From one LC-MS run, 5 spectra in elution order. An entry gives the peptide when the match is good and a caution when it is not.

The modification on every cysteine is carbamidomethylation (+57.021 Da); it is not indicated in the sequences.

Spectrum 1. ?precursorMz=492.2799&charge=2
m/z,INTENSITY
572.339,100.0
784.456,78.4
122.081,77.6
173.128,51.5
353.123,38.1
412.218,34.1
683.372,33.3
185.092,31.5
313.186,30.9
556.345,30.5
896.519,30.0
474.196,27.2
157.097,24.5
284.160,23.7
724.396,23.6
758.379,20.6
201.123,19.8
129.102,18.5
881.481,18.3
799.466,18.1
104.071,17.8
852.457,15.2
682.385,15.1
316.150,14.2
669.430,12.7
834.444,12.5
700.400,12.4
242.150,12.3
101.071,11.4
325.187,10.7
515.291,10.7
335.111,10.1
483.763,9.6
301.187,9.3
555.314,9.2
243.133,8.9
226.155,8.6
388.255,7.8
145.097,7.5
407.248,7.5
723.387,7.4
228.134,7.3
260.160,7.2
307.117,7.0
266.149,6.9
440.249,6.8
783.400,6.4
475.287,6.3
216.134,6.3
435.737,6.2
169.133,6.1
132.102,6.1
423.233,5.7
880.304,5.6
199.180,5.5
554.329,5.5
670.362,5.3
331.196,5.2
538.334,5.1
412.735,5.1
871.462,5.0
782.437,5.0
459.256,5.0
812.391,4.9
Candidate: SPVQPSKQL
Posterior probability: 99%
Precursor error: +0.5 ppm
Protein: Double-stranded RNA-binding protein Staufen homolog 2 (STAU2, Q9NUL3)
Location: 492-500
Measured neutral mass: 982.545 Da
Peak assignments: y1 132.10 | y2 260.16 | y3 388.26 | y4 475.29 | y5 572.34 | y6 700.40 | y7 799.47 | y8 896.52 | b2 185.09 | b3 284.16 | b4 412.22 | b7 724.40 | b8 852.46 | y2-H2O 242.15 | y2-NH3 243.13 | y5-H2O 554.33 | y5-NH3 555.31 | y6-H2O 682.39 | y6-NH3 683.37 | y7-NH3 782.44 | y8-NH3++ 440.25 | b3-H2O 266.15 | b8-H2O 834.44 | a2 157.10 | parent-NH3++ 483.76 | int SK 216.13 | int VQ 228.13 | int PSK 313.19 | int PVQ 325.19 | immonium Q 101.07

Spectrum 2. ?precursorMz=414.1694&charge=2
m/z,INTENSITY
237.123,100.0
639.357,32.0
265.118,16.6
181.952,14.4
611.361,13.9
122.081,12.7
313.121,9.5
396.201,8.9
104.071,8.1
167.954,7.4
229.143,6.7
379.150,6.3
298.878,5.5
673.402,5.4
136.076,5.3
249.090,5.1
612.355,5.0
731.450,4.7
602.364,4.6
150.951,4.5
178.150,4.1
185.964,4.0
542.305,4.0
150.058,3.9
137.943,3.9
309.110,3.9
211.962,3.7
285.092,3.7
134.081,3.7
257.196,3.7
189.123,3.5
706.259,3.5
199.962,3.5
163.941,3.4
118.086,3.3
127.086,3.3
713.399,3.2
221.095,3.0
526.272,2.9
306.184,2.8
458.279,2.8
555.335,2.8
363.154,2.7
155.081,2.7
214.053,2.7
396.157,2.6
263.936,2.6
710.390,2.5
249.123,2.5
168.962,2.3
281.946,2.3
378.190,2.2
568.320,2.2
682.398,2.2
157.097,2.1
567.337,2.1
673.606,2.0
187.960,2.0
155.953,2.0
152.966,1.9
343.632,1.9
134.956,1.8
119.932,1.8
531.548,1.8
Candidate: no peptide assigned
Measured neutral mass: 826.324 Da

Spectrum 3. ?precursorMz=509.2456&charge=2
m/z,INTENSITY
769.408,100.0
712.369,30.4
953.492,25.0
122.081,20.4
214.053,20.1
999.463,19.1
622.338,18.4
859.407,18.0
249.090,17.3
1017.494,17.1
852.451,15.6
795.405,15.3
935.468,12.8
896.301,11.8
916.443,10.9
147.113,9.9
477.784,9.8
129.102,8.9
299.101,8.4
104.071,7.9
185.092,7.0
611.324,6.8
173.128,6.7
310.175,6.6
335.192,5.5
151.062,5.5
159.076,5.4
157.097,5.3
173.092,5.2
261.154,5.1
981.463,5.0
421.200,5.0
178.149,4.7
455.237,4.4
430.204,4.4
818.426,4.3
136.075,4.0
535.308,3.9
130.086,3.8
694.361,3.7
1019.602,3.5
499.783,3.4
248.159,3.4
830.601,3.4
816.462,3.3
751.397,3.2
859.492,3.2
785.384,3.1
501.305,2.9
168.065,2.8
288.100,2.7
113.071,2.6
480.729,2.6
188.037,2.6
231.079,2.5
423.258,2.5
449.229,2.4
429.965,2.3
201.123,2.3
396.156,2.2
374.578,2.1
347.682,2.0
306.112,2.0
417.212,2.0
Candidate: none found
Measured neutral mass: 1016.477 Da

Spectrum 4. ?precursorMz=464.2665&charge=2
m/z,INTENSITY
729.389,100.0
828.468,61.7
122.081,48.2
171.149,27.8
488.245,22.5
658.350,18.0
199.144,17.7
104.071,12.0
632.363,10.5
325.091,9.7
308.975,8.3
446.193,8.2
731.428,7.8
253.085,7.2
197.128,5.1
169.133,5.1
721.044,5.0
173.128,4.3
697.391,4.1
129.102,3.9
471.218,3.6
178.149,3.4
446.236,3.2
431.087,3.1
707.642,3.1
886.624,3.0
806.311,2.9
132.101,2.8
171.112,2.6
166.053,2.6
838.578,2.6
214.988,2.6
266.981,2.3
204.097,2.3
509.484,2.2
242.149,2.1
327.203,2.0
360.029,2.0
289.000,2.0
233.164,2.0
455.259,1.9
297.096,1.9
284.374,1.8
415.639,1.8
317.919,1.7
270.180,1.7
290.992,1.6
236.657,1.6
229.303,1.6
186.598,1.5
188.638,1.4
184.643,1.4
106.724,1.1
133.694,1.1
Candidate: VVAGIPRTD
Posterior probability: 95%
Precursor error: -0.1 ppm
Protein: Cathepsin B (CTSB, P07858)
Location: 325-333
Measured neutral mass: 926.518 Da
Peak assignments: y4 488.25 | y6 658.35 | y7 729.39 | y8 828.47 | b2 199.14 | b3 270.18 | b4 327.20 | y4-NH3 471.22 | a2 171.15 | parent-H2O++ 455.26 | int VA 171.11 | int AGI 242.15

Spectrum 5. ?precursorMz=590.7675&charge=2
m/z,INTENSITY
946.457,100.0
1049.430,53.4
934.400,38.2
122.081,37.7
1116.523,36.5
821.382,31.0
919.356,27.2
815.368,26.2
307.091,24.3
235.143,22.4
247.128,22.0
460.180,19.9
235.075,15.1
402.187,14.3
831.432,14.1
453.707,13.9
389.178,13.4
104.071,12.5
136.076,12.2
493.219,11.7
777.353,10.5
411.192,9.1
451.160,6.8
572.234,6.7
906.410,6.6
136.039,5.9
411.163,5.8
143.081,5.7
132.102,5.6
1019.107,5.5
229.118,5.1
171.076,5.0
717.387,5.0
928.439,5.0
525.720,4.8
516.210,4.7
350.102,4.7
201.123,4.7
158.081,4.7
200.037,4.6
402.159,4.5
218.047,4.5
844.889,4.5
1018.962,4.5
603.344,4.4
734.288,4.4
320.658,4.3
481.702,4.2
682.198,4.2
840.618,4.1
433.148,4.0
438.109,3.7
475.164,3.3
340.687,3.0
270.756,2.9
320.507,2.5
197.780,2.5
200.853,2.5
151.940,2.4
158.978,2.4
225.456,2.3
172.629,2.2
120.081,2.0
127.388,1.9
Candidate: SM(+15.99)DNNRSLDL
Posterior probability: 99%
Precursor error: +1.2 ppm
Measured neutral mass: 1179.520 Da
Peak assignments: y1 132.10 | y2 247.13 | y5 603.34 | y6 717.39 | y7 831.43 | y8 946.46 | b2 235.08 | b3 350.10 | b6 734.29 | b7++ 411.16 | b8 934.40 | b9 1049.43 | y2-H2O 229.12 | y8-H2O 928.44 | b2-CH4SO 171.08 | b7-H2O++ 402.16 | b9-H2O++ 516.21 | a8 906.41

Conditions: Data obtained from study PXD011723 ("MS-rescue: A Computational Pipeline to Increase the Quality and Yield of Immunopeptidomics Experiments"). Sample organism: Homo sapiens. The sample: strain: Jurkat; material: cells; health: T-cell acute lymphoblastic leukemia; treatment: lysis with Triton X-100; dose: 0.113% (w/v); detergent concentration: high relative to critical micelle concentration; extract: HLA class I immunoprecipitation (W6/32); fraction: pooled even fractions. The experiment did not involve protease digestion of the sample. Note that the instrument was Orbitrap Fusion Lumos.